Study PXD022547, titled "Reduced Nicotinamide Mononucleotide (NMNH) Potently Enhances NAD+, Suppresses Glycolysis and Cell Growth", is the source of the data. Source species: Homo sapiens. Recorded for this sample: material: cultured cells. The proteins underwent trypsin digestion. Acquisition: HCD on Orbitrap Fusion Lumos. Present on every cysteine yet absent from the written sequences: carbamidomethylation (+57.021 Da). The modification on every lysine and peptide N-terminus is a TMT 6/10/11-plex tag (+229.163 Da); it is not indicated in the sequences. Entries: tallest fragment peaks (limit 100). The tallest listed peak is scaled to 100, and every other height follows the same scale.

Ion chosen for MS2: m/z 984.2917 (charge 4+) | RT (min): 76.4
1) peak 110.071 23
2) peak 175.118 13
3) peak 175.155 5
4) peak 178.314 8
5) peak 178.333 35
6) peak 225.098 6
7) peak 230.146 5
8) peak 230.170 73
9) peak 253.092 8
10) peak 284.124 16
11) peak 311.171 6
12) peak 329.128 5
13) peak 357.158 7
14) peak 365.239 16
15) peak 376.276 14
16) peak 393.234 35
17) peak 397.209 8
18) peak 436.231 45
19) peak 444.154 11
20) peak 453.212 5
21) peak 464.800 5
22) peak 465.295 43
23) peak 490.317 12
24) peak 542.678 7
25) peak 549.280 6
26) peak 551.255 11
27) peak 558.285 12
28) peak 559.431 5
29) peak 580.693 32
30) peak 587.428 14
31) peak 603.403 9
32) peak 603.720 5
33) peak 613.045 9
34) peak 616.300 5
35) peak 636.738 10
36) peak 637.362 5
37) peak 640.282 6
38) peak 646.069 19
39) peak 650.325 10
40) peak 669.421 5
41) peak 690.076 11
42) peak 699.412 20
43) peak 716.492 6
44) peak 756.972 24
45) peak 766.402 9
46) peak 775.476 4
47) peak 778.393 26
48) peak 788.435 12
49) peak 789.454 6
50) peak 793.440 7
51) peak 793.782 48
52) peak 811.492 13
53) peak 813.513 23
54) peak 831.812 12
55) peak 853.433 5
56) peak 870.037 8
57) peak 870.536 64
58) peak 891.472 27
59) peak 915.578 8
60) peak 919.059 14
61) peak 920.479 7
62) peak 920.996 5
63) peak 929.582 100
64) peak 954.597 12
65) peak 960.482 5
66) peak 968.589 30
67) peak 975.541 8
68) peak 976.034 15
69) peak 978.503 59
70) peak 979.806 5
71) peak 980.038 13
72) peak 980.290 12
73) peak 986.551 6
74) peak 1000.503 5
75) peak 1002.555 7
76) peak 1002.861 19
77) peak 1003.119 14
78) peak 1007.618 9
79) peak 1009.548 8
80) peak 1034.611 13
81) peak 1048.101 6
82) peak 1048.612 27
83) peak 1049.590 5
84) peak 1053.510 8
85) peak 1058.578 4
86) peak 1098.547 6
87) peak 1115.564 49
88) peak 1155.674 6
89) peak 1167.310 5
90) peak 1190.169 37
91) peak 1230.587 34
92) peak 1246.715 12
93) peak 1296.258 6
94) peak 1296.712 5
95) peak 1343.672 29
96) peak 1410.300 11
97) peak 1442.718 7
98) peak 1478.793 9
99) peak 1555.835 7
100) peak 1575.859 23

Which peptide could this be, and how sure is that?
1) KLGGDPEKINPVCPADLVIDHSIQVDFNR, 99%

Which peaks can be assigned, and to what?
110.071 = immonium H, 175.118 = y1, 225.098 = internal HS, 230.170 = intact tag, 253.092 = internal DH, 284.124 = internal PAD, 311.171 = internal NPV, 329.128 = internal CPA, 357.158 = internal PVC, 397.209 = internal PADL, 436.231 = y3, 444.154 = internal CPAD, 453.212 = internal IDHS, 465.295 = b5^2+, 542.678 = b9^3+, 549.280 = y9-H2O^2+, 551.255 = y4, 558.285 = y9^2+, 559.431 = a1, 580.693 = b10^3+, 587.428 = b1, 613.045 = b11^3+, 646.069 = b12^3+, 650.325 = y5, 699.412 = b13^3+, 756.972 = b8^2+, 778.393 = y6, 793.782 = b16^3+, 811.492 = internal PEKIN, 813.513 = b9^2+, 870.536 = b10^2+, 891.472 = y7, 919.059 = b11^2+, 929.582 = b5, 960.482 = y8-H2O, 968.589 = b12^2+, 978.503 = y8, 980.038 = precursor-NH3^4+, 980.290 = precursor-NH3^4+ M+1, 1048.612 = b13^2+, 1115.564 = y9, 1155.674 = b7, 1190.169 = b16^2+, 1230.587 = y10, 1246.715 = b17^2+, 1296.258 = b18^2+, 1343.672 = y11, 1410.300 = b20^2+, 1555.835 = y13

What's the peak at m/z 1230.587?
For m/z 1230.587, the assignment is y10: the last 10 residues (DHSIQVDFNR), charge 1+.